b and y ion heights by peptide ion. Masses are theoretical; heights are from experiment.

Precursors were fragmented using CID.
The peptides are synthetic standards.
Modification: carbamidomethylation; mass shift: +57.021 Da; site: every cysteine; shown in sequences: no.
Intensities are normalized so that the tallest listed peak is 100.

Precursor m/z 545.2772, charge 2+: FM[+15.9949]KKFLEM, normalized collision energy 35
276.15: 1 (b4^2+)
279.10: 9 (y2)
295.11: 19 (b2)
334.18: 1 (y5^2+)
392.18: 5 (y3)
398.23: 5 (y6^2+)
406.23: 8 (b6^2+)
423.21: 4 (b3)
470.75: 100 (b7^2+)
471.74: 21 (y7^2+)
539.25: 1 (y4)
551.30: 2 (b4)
667.35: 20 (y5)
698.37: 11 (b5)
795.44: 62 (y6)
811.45: 37 (b6)
940.50: 13 (b7)
942.48: 1 (y7)

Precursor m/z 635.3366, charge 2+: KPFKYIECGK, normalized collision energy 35
204.13: 2 (y2)
226.15: 7 (b2)
303.65: 1 (y5^2+)
364.16: 19 (y3)
373.22: 7 (b3)
385.18: 1 (y6^2+)
389.24: 1 (b6^2+)
449.23: 3 (y7^2+)
453.76: 1 (b7^2+)
493.21: 10 (y4)
501.32: 7 (b4)
522.76: 7 (y8^2+)
533.77: 2 (b8^2+)
562.28: 11 (b9^2+)
571.29: 100 (y9^2+)
606.29: 14 (y5)
664.38: 3 (b5)
769.35: 40 (y6)
777.47: 8 (b6)
897.45: 34 (y7)
906.51: 19 (b7)
1044.52: 30 (y8)
1066.54: 6 (b8)
1123.56: 9 (b9)
1141.57: 40 (y9)

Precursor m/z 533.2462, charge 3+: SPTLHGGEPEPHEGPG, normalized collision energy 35
173.09: 11 (y2)
185.09: 7 (b2)
230.11: 5 (y3)
268.64: 2 (b5^2+)
286.14: 2 (b3)
297.14: 5 (y6^2+)
297.16: 5 (b6^2+)
359.16: 5 (y4)
390.19: 23 (b8^2+)
399.22: 1 (b4)
410.19: 100 (y8^2+)
438.71: 10 (b9^2+)
474.71: 7 (y9^2+)
496.22: 20 (y5)
503.22: 46 (y10^2+)
503.24: 46 (b10^2+)
536.28: 1 (b5)
593.27: 47 (y6)
593.30: 47 (b6)
600.26: 6 (y12^2+)
620.29: 9 (b12^2+)
650.33: 3 (b7)
656.80: 7 (y13^2+)
684.81: 4 (b13^2+)
707.32: 45 (y14^2+)
713.32: 13 (b14^2+)
722.31: 4 (y7)
755.85: 3 (y15^2+)
779.37: 42 (b8)
819.36: 30 (y8)
876.42: 3 (b9)
948.41: 1 (y9)
1005.43: 2 (y10)
1005.46: 2 (b10)
1062.45: 1 (y11)

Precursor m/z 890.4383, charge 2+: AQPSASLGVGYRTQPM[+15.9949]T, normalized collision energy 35
267.10: 1 (y2)
297.16: 1 (b3)
364.15: 6 (y3)
384.19: 1 (b4)
455.22: 1 (b5)
485.23: 1 (y8^2+)
492.21: 1 (y4)
542.26: 1 (b6)
563.27: 1 (y10^2+)
593.26: 1 (y5)
594.31: 1 (b12^2+)
655.34: 2 (b7)
663.33: 1 (y12^2+)
698.85: 1 (y13^2+)
708.87: 1 (b14^2+)
712.36: 1 (b8)
742.36: 1 (y14^2+)
749.36: 3 (y6)
757.39: 1 (b15^2+)
790.89: 100 (y15^2+)
811.43: 4 (b9)
830.91: 5 (b16^2+)
868.45: 2 (b10)
912.42: 2 (y7)
969.45: 10 (y8)
1031.52: 2 (b11)
1068.51: 2 (y9)
1125.54: 8 (y10)
1187.62: 2 (b12)
1238.62: 2 (y11)
1288.66: 1 (b13)
1325.65: 4 (y12)
1396.69: 1 (y13)
1416.72: 12 (b14)
1483.72: 1 (y14)
1513.78: 1 (b15)
1580.77: 4 (y15)

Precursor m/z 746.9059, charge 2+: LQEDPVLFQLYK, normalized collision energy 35
242.15: 21 (b2)
310.18: 7 (y2)
371.19: 9 (b3)
406.24: 1 (y6^2+)
423.26: 7 (y3)
486.22: 29 (b4)
504.30: 2 (y8^2+)
551.32: 23 (y4)
561.81: 1 (y9^2+)
583.27: 1 (b5)
626.33: 1 (y10^2+)
682.34: 13 (b6)
690.36: 11 (y11^2+)
698.39: 29 (y5)
795.42: 18 (b7)
811.47: 17 (y6)
910.54: 3 (y7)
942.49: 17 (b8)
1007.59: 95 (y8)
1070.55: 7 (b9)
1122.62: 38 (y9)
1183.64: 8 (b10)
1251.66: 100 (y10)
1346.70: 8 (b11)
1379.72: 1 (y11)

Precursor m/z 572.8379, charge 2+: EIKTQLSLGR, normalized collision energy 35
175.12: 2 (y1)
232.14: 7 (y2)
243.13: 1 (b2)
273.17: 1 (y5^2+)
345.22: 8 (y3)
357.21: 1 (b6^2+)
371.23: 5 (b3)
387.73: 1 (y7^2+)
432.26: 31 (y4)
451.77: 88 (y8^2+)
457.27: 1 (b8^2+)
472.28: 8 (b4)
485.78: 1 (b9^2+)
508.32: 100 (y9^2+)
545.34: 31 (y5)
600.34: 3 (b5)
673.40: 32 (y6)
713.42: 5 (b6)
774.45: 82 (y7)
800.45: 2 (b7)
902.54: 14 (y8)
913.54: 4 (b8)
970.56: 2 (b9)
1015.63: 1 (y9)

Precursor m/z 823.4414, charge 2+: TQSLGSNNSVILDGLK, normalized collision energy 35
230.11: 1 (b2)
260.20: 1 (y2)
317.15: 19 (b3)
317.22: 19 (y3)
430.23: 5 (b4)
432.25: 16 (y4)
487.25: 3 (b5)
536.80: 1 (y10^2+)
545.33: 37 (y5)
574.28: 3 (b6)
580.32: 1 (y11^2+)
608.83: 6 (y12^2+)
658.41: 50 (y6)
665.37: 6 (y13^2+)
688.33: 4 (b7)
708.89: 42 (y14^2+)
757.48: 11 (y7)
772.92: 4 (y15^2+)
802.37: 9 (b8)
844.51: 15 (y8)
889.40: 3 (b9)
958.56: 20 (y9)
988.47: 11 (b10)
1072.60: 24 (y10)
1101.55: 14 (b11)
1159.63: 34 (y11)
1214.64: 6 (b12)
1216.65: 100 (y12)
1329.66: 41 (b13)
1329.74: 41 (y13)
1416.77: 66 (y14)
1499.77: 7 (b15)

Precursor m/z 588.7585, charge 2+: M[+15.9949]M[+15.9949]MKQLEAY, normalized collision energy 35
182.08: 5 (y1)
253.12: 13 (y2)
295.08: 3 (b2)
341.64: 1 (b5^2+)
376.20: 1 (y6^2+)
382.16: 2 (y3)
398.18: 2 (b6^2+)
426.12: 4 (b3)
462.70: 15 (b7^2+)
495.24: 2 (y4)
498.22: 100 (b8^2+)
515.24: 2 (y8^2+)
554.21: 2 (b4)
623.30: 1 (y5)
682.27: 3 (b5)
751.40: 4 (y6)
795.36: 9 (b6)
882.44: 4 (y7)
924.40: 29 (b7)
995.44: 9 (b8)
1029.47: 1 (y8)

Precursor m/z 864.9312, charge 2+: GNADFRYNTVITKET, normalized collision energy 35
249.11: 1 (y2)
358.14: 1 (b4)
377.20: 5 (y3)
396.23: 1 (y7^2+)
478.25: 9 (y4)
505.20: 1 (b5)
520.23: 1 (b9^2+)
569.77: 1 (b10^2+)
591.33: 7 (y5)
661.31: 3 (b6)
676.83: 4 (b12^2+)
686.37: 32 (y11^2+)
690.40: 2 (y6)
740.88: 2 (b13^2+)
743.88: 1 (y12^2+)
779.40: 2 (y13^2+)
791.45: 5 (y7)
805.40: 100 (b14^2+)
824.37: 2 (b7)
836.42: 1 (y14^2+)
905.49: 1 (y8)
938.41: 4 (b8)
1039.46: 6 (b9)
1068.56: 1 (y9)
1138.53: 33 (b10)
1224.66: 3 (y10)
1251.61: 58 (b11)
1352.66: 22 (b12)
1371.73: 1 (y11)
1480.75: 4 (b13)
1486.75: 1 (y12)
1609.80: 1 (b14)

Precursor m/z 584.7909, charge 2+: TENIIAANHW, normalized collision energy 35
205.10: 17 (y1)
231.10: 16 (b2)
342.16: 12 (y2)
345.14: 18 (b3)
356.18: 1 (y6^2+)
456.20: 26 (y3)
458.22: 54 (b4)
482.75: 26 (b9^2+)
527.24: 49 (y4)
534.27: 5 (y9^2+)
571.31: 42 (b5)
598.27: 72 (y5)
642.35: 19 (b6)
711.36: 100 (y6)
713.38: 10 (b7)
824.44: 12 (y7)
827.43: 3 (b8)
938.48: 35 (y8)
964.48: 36 (b9)
1067.53: 1 (y9)